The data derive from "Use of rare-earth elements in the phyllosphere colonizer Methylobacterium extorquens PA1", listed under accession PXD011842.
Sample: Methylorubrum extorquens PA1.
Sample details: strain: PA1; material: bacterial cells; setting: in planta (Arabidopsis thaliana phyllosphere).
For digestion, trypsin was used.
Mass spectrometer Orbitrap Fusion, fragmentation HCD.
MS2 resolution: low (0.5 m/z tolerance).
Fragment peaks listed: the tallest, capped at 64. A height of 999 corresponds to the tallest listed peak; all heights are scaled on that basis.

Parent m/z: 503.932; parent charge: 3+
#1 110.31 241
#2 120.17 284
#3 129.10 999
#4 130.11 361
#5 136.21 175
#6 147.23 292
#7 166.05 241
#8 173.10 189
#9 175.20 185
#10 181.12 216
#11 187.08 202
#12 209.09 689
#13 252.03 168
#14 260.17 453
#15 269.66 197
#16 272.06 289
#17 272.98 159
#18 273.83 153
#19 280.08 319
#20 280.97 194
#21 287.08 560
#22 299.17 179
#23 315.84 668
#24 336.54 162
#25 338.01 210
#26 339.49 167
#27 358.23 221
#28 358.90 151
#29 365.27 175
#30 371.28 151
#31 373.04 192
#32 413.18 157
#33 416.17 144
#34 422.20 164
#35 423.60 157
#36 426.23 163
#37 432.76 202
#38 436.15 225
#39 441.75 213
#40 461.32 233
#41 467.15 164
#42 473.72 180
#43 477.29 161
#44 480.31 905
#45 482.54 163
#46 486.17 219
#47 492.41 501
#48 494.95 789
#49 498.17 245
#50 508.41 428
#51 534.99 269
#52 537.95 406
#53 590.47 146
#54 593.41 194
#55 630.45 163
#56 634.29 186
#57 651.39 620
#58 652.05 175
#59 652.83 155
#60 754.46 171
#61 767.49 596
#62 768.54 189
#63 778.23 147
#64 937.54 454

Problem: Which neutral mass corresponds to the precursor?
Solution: In daltons, 1508.774, from (m/z − 1.00728) × 3.

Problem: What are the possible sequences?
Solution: AHGGIHGLSSFGELK, probability 99%

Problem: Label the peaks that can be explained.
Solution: 129.10: y(1)-H2O, 480.31: y(14)+++, 209.09: b(2), 315.84: b(7)++, 651.39: y(13)++, 767.49: y(7), 287.08: b(6)++, 937.54: y(9), 260.17: y(2), 537.95: y(10)++, 147.23: y(1), 120.17: Imm-F, 498.17: parent-H2O+++, 436.15: b(5), 181.12: a(2), 593.41: y(5), 768.54: y(7) isotope, 630.45: b(7), 371.28: y(3)-H2O

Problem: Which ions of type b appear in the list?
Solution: b2, b5, b6 and b7.

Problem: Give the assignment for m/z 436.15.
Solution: That's b(5) at m/z 436.15, in other words the first 5 residues (AHGGI), charge 1+.

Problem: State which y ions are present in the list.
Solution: y1, y2, y5, y7, y9, y10, y13 and y14.